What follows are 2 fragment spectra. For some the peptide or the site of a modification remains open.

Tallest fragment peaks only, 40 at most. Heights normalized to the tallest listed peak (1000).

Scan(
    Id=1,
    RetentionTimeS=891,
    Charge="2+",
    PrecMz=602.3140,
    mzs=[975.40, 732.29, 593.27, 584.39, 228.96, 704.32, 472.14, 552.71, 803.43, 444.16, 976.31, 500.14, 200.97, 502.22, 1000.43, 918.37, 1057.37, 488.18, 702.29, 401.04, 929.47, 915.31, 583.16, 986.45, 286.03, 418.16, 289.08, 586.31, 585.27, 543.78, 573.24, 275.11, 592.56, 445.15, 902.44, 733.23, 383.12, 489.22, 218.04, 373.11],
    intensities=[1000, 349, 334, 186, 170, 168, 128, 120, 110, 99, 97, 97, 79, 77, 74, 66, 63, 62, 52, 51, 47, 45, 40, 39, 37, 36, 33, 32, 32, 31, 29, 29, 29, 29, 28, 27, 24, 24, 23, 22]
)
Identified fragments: 218.04 -> y2 | 275.11 -> y3 | 918.37 -> y9 | 975.40 -> y10 | 488.18 -> y10++ | 228.96 -> b2 | 286.03 -> b3 | 929.47 -> b9 | 986.45 -> b10 | 1057.37 -> b11 | 593.27 -> precursor-H2O++ | 976.31 -> y10 M+1
Likeliest peptide: MPGESLSRAGAK (90%)

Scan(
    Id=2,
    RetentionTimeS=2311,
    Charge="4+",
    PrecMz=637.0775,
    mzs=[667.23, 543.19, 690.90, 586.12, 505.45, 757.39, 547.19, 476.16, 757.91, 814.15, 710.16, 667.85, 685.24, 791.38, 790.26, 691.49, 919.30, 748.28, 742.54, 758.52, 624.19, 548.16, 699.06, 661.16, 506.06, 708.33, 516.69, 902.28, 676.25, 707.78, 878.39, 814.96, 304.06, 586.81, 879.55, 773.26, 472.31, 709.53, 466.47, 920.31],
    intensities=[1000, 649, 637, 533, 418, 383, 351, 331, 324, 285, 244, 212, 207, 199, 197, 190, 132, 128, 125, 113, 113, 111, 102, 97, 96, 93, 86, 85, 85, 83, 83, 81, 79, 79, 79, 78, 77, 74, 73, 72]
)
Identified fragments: none made
Likeliest peptide: no reliable match

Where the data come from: Source organism: Homo sapiens. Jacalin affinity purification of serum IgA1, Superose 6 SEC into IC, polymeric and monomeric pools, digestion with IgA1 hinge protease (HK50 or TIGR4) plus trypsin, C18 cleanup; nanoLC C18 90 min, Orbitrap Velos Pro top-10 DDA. Experimental condition: material: blood serum; extract: monomeric IgA1 fraction. The proteins had been digested by trypsin. Instrument: LTQ Orbitrap Velos. Low-resolution MS/MS; allow 0.5 m/z on fragment masses.